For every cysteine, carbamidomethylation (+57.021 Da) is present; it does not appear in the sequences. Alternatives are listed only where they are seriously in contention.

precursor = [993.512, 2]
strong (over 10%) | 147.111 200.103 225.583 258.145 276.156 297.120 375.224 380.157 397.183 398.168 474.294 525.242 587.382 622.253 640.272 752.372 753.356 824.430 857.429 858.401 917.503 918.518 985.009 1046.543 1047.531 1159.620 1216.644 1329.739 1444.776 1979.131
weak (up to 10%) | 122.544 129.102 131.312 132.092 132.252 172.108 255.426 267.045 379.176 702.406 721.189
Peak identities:
129.102  y1-H2O
147.111  y1
172.108  a2
200.103  b2
258.145  y2-H2O
276.156  y2
297.120  b3-NH3
375.224  y3
397.183  b4-H2O
398.168  b4-NH3
474.294  y4
525.242  b5-H2O
587.382  y5
640.272  b6-NH3
702.406  y6
752.372  b7-H2O
753.356  b7-NH3
917.503  y8
985.009  parent-NH3²⁺
1046.543  y9
1159.620  y10
1216.644  y11
1329.739  y12
First choice: QANTQNIGLENTDIVVEK
Match confidence: 99%
Theoretical neutral mass: 1985.0065 Da; Explained intensity: 69%; Bond coverage: 12 of 17; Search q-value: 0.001; Order not fixed by the main ion series: Q1-A2, N3-N6, N11-T12

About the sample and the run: The peptides come from proteins digested with trypsin. Recorded with HCD fragmentation (instrument: Q Exactive HF).